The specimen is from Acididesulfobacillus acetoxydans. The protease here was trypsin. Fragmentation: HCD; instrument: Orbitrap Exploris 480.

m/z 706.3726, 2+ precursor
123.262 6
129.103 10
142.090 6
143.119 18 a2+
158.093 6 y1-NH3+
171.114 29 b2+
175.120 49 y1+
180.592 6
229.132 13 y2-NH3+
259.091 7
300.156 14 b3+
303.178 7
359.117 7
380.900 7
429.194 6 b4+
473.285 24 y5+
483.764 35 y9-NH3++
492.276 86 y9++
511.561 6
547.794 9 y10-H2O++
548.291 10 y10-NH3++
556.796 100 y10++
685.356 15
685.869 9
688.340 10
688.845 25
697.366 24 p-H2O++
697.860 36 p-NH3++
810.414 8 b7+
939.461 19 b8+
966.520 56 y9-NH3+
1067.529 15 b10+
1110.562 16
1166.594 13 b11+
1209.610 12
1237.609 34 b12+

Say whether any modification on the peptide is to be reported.
Modifications to report: none.

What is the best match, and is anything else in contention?
GLEEPQREAGVAR
Reliability: almost certain